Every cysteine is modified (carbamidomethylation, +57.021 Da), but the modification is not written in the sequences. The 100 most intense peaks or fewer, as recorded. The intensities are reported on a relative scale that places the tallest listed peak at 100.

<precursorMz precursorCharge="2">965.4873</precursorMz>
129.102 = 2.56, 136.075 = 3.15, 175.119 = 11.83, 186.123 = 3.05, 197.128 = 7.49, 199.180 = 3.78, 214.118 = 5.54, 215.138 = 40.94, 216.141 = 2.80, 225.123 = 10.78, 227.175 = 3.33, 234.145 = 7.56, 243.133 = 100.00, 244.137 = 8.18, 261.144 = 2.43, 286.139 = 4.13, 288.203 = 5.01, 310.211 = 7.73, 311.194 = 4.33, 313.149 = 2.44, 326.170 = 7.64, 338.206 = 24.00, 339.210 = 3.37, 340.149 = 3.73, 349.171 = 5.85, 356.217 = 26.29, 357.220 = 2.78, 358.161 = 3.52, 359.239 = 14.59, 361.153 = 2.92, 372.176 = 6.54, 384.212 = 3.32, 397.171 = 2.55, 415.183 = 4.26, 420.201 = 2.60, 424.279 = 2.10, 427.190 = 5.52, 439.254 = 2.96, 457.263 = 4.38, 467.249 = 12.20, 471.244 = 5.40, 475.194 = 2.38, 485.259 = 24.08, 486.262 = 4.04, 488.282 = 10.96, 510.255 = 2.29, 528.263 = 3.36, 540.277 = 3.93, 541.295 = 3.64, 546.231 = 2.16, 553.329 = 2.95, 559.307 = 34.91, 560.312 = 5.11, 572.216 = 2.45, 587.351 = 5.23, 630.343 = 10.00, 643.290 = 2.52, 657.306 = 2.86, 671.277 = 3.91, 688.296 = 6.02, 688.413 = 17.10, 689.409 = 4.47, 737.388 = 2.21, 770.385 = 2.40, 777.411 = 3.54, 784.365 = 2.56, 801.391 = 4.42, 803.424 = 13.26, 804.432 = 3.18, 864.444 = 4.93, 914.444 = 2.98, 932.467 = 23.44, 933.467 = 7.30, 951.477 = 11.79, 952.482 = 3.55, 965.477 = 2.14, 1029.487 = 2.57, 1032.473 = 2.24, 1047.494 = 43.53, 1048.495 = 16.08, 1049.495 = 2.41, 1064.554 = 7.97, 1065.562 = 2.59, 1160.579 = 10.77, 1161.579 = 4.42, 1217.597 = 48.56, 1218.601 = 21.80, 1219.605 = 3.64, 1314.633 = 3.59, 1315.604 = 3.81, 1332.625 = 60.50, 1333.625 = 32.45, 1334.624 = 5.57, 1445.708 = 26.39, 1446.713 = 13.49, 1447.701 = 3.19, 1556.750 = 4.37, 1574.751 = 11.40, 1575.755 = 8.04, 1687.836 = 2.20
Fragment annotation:
y1 175.119
internal-LL-CO 199.180
a2 215.138
a2 isotope 216.141
b2-H2O 225.123
internal-LL 227.175
b2 243.133
b2 isotope 244.137
internal-IDG 286.139
y2 288.203
b3-H2O 338.206
b3-H2O isotope 339.210
internal-EID-H2O 340.149
b3 356.217
b3 isotope 357.220
internal-EID 358.161
y3 359.239
internal-EIDG 415.183
a4 457.263
b4-H2O 467.249
internal-LEID 471.244
b4 485.259
b4 isotope 486.262
y4 488.282
y5 587.351
b7 770.385
y7 803.424
y7 isotope 804.432
y8 932.467
y8 isotope 933.467
y9-H2O 1029.487
y9 1047.494
y9 isotope 1048.495
y9 2nd isotope 1049.495
y10 1160.579
y10 isotope 1161.579
y11 1217.597
y11 isotope 1218.601
y11 2nd isotope 1219.605
y12-NH3 1315.604
y12 1332.625
y12 isotope 1333.625
y12 2nd isotope 1334.624
y13 1445.708
y13 isotope 1446.713
y14-H2O 1556.750
y14 1574.751
y14 isotope 1575.755
y15 1687.836
Candidate: ELLEIDGLDEDTVEALR
Posterior probability: 99%
Other contenders: none
Mods: none
Formula: C82H136N20O33
Mass error: +1.1 ppm
Cleavages seen: 14 of 16
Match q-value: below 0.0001
Measured neutral mass: 1928.960 Da
Order taken from the database: E1-L2, D11-T12

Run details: Digest: trypsin. Instrument: Q Exactive (fragmentation by HCD).